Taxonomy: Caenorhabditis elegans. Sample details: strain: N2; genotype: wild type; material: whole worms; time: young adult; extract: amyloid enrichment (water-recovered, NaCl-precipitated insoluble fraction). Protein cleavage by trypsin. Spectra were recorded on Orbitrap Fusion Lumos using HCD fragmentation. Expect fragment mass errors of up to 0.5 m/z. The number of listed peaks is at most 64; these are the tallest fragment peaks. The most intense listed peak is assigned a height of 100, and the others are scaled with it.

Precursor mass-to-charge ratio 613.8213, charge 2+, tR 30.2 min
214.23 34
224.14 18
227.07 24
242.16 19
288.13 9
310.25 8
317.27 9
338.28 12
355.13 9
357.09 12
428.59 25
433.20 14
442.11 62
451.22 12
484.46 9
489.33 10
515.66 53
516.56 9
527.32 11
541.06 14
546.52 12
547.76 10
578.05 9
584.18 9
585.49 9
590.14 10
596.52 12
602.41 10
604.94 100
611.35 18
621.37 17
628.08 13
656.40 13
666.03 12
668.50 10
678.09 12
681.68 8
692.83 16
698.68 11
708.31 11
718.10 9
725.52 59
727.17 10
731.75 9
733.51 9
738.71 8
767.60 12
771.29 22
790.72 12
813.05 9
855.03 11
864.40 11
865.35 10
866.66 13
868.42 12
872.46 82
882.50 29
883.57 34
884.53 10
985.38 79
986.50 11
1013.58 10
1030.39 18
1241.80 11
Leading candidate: QLIFNC[Carbamidomethyl]YIR
Assignment confidence: 99%
Other possibilities: none
Theoretical neutral mass: 1225.6278 Da
Organism: Caenorhabditis elegans
Measured neutral mass: 1225.628 Da
Peak annotations: 214.23 [a2], 224.14 [b2-18], 242.16 [b2], 288.13 [y2], 338.28 [b3-17], 355.13 [b3], 433.20 [y3-18], 451.22 [y3], 604.94 [p-18^2], 611.35 [y4], 708.31 [y5-17], 725.52 [y5], 872.46 [y6], 985.38 [y7], 986.50 [y7 13C]